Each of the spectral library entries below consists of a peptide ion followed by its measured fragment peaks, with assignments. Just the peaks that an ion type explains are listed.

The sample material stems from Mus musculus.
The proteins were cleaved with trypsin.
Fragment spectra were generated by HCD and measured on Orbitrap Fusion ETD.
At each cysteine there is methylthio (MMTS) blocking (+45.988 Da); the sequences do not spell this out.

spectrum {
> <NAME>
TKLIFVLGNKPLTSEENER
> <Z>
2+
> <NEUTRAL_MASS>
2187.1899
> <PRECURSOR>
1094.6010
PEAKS
175.119,15 "y1"
227.176,5 "int LI"
230.150,14 "b2"
270.182,5 "int VLG"
325.224,8 "b3-H2O"
343.234,18 "b3"
355.271,4 "int KLI"
360.228,6 "int IFV"
374.243,8 "int LIF"
418.205,9 "y3"
456.319,15 "b4"
473.310,7 "int LIFV"
547.248,8 "y4"
575.392,7 "a5"
603.388,13 "b5"
674.463,9 "a6"
684.449,5 "b6-H2O"
702.456,36 "b6"
763.321,9 "y6"
787.542,4 "a7"
797.531,4 "b7-H2O"
815.541,26 "b7"
864.373,11 "y7"
866.947,13 "y15^2+"
872.561,8 "b8"
923.487,12 "y16^2+"
980.030,12 "y17^2+"
986.608,5 "b9"
1074.509,100 "y9"
1086.085,26 "p-NH3^2+"
1097.674,5 "b10-NH3"
1114.701,16 "b10"
1202.604,21 "y10"
1316.652,20 "y11"
1356.639,7 "y12-NH3"
1373.670,83 "y12"
1469.731,7 "y13-NH3"
1486.755,55 "y13"
1585.822,25 "y14"
1732.893,26 "y15"
}
P(correct): 99%

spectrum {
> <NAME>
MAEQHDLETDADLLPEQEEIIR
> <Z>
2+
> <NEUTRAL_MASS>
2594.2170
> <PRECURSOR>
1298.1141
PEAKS
175.118,10 "y1"
253.093,3 "int HD"
332.128,4 "b3"
401.287,4 "y3"
460.188,4 "b4"
530.332,6 "y4"
569.250,13 "a5"
597.246,12 "b5"
659.373,4 "y5"
712.273,32 "b6"
787.431,11 "y6"
825.357,19 "b7"
954.402,21 "b8"
996.508,4 "y8-NH3"
1013.526,100 "y8"
1037.439,5 "b9-H2O"
1055.449,5 "b9"
1068.523,9 "y18^2+"
1126.612,20 "y9"
1132.562,3 "y19^2+"
1170.477,12 "b10"
1239.694,21 "y10"
1241.513,6 "b11"
1289.107,6 "p-H2O^2+"
1289.613,18 "p-NH3^2+"
1354.713,13 "y11"
1356.541,12 "b12"
1425.761,20 "y12"
1469.629,13 "b13"
1540.781,8 "y13"
1582.707,21 "b14"
1641.838,13 "y14"
1642.837,16 "y14 13C"
1770.877,9 "y15"
1883.955,5 "y16"
1884.968,8 "y16 13C"
1999.001,7 "y17"
}
P(correct): 99%

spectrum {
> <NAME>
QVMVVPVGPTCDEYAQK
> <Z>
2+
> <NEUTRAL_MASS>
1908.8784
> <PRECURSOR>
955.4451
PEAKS
129.102,5 "y1-H2O"
200.139,16 "a2"
207.113,4 "int YA-CO"
210.124,4 "b2-H2O"
228.135,22 "b2"
231.116,7 "int VM"
235.108,10 "int YA"
258.145,4 "y2-NH3"
330.187,7 "int VMV"
341.164,12 "b3-H2O"
342.149,13 "b3-NH3"
359.175,32 "b3"
364.151,35 "int EYA"
430.251,5 "a4"
440.233,13 "b4-H2O"
441.219,12 "b4-NH3"
458.245,30 "b4"
509.271,3 "y4"
539.305,4 "b5-H2O"
557.310,8 "b5"
638.320,7 "y5"
946.445,4 "p-H2O^2+"
1100.441,13 "y9"
1157.465,29 "y10"
1256.542,5 "y11"
1335.557,6 "y12-H2O"
1336.573,7 "y12-NH3"
1353.587,100 "y12"
1452.663,13 "y13"
}
P(correct): 99%